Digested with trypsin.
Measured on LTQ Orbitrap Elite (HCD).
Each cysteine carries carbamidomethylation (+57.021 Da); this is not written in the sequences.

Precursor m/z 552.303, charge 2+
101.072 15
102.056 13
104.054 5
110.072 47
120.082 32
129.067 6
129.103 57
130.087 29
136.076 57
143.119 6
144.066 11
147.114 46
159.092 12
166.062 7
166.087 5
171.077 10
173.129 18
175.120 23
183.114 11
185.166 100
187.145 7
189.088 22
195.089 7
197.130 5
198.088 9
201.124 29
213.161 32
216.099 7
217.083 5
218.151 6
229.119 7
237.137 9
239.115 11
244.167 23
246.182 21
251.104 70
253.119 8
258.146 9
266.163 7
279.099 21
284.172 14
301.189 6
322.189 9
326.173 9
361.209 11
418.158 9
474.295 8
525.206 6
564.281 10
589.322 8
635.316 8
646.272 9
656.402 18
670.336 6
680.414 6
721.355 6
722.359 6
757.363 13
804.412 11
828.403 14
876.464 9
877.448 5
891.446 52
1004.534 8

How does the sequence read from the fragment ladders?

Precursor (2+) at m/z 552.303: neutral mass 1102.591 Da.

Beginning at water plus a proton (19.018), read the y ions from the C-terminus:
y1 147.114: +128.096 = K
y2 246.182: +99.068 = V
y3 361.209: +115.027 = D
y4 474.295: +113.086 = L/I
y5 589.322: +115.027 = D
y7 804.412: +215.090 = a gap (could be N + T, or Q + S, in either order)
y8 891.446: +87.034 = S
y9 1004.534: +113.088 = L/I
Between the last y ion and the whole peptide (MH+): 99.06 = V

Reading, N- to C-terminus: VLS<215.090>DLDVK (unresolved stretches are given as masses). Read L as L or I.

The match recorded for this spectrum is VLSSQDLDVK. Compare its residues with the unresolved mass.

215.090: SQ, 215.091 by calculation
The whole peptide comes to 1102.587 Da, against 1102.591 measured.

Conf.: very strong, 99%
Peak identities:
147.114,y1
246.182,y2
361.209,y3
474.295,y4
589.322,y5
804.412,y7
891.446,y8
1004.534,y9
213.161,b2
129.103,y1-H2O
130.087,y1-NH3
185.166,a2
418.158,SSQD internal
101.072,Q immonium